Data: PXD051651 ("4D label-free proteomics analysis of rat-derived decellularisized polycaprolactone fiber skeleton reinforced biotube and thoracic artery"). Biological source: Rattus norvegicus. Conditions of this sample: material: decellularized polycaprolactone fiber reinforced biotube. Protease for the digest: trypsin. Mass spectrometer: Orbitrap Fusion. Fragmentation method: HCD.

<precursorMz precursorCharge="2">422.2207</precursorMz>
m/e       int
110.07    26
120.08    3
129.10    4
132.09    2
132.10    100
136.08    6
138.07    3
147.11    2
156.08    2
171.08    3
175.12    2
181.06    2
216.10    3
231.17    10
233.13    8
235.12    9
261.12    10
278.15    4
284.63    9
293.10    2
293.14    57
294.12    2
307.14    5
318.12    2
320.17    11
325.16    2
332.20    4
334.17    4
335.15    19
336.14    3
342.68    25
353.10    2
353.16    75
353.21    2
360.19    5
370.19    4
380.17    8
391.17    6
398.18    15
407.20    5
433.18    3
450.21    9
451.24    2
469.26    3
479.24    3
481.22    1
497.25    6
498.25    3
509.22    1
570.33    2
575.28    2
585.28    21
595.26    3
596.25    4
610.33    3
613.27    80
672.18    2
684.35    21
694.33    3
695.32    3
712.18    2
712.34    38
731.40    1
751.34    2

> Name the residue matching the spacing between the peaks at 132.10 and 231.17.
The observed gap, 99.07, agrees with the residue mass of valine (V), 99.07.

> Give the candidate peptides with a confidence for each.
SQHPYVL (confidence 95%)

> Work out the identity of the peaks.
Imm-H 110.07 | y1 132.10 | Imm-Y 136.08 | b2 216.10 | y2 231.17 | int PY-CO 233.13 | int HP 235.12 | int PY 261.12 | b5 2+ 307.14 | a3 325.16 | b3-H2O 335.15 | b3 353.16 | int PYV 360.19 | y6-NH3 2+ 370.19 | int HPY 398.18 | b4-NH3 433.18 | b4 450.21 | int HPYV 497.25 | a5 585.28 | b5-H2O 595.26 | b5-NH3 596.25 | b5 613.27 | a6 684.35 | b6-H2O 694.33 | b6-NH3 695.32 | b6 712.34

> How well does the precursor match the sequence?
Theoretical m/z 422.2216; mass error -2.1 ppm.